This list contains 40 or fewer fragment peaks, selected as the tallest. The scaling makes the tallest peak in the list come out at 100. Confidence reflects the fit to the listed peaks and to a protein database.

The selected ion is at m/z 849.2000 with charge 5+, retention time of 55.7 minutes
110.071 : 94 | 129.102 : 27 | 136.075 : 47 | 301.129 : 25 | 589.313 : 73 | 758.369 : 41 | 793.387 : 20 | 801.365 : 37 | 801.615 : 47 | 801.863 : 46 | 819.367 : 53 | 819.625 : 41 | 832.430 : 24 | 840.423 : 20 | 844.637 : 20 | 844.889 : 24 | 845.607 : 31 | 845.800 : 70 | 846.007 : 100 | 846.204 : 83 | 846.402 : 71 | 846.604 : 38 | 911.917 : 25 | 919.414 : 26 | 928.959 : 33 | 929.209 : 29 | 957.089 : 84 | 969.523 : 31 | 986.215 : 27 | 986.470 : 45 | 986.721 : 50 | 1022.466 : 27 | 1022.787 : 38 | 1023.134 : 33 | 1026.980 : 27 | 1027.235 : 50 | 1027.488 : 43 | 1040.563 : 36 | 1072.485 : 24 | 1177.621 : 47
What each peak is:
  846.007 precursor-NH3^5 M+1
  110.071 imm H
  957.089 b24^3
  846.204 precursor-NH3^5 M+2
  589.313 y11^2
  846.402 precursor-NH3^5 M+3
  845.800 precursor-NH3^5
  1177.621 y11
  136.075 imm Y
  1040.563 y10
  969.523 y9
  845.607 precursor-H2O^5
  129.102 y1-H2O
  1022.466 b26^3
  301.129 b2
Sequences that fit:
1. HYDDQGRKVDEYGNVERQTDEYGNPVHATSVTYVATK - 60%
Neutral mass: 4240.964 Da

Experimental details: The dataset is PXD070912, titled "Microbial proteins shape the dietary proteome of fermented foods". Sample details: material: tempeh; extract: SDS lysate, S-Trap tryptic peptides. The protease here was trypsin. Spectra were acquired by HCD fragmentation; the instrument was Orbitrap Exploris 480.